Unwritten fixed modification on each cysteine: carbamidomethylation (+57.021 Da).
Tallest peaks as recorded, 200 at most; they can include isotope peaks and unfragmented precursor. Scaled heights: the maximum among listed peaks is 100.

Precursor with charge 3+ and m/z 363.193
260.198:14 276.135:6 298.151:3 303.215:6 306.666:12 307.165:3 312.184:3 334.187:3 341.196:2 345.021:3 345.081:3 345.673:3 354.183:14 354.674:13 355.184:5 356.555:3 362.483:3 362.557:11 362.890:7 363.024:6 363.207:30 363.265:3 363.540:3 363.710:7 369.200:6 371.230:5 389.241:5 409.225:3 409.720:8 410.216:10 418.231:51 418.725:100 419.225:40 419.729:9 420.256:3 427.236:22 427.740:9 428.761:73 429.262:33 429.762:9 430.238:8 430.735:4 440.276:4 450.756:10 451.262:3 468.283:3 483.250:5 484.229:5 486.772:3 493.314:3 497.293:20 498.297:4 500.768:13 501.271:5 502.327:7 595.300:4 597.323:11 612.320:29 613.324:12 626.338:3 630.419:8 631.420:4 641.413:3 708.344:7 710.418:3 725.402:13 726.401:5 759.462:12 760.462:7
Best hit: SFQLDGHRK (confidence 0.99)
Modified residues: none | Theoretical neutral mass: 1086.5570 Da | Matched intensity: 48% | Cleavages seen: 7 of 8 | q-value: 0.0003 | Protein: Patatin-like phospholipase family protein (MXAN_4295, Q1D4F3) | Location: 135-143 | Measured neutral mass: 1086.557 Da | Specificity: one end was not made by the enzyme
Ion assignments:
303.22  y2 +RK
440.28  y3 +H
497.29  y4 +G
612.32  y5 +D
306.67  y5^2
725.40  y6 +L
427.24  y7^2 +Q
500.77  y8^2 +F
595.30  y5-NH3
298.15  y5-NH3^2
418.23  y7-H2O^2
418.73  y7-NH3^2
276.14  int(FQ)
307.17  y5^2 isotope
419.23  y7-NH3^2 isotope
419.73  y7-NH3^2 2nd isotope
427.74  y7^2 isotope
498.30  y4 isotope
501.27  y8^2 isotope
613.32  y5 isotope
726.40  y6 isotope

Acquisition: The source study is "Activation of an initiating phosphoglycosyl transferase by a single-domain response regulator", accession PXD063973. Species: Myxococcus xanthus DK 1622. The sample: strain: DK1622 background; material: cells. Digest: trypsin. Acquisition details: instrument Orbitrap Exploris 480, fragmentation HCD.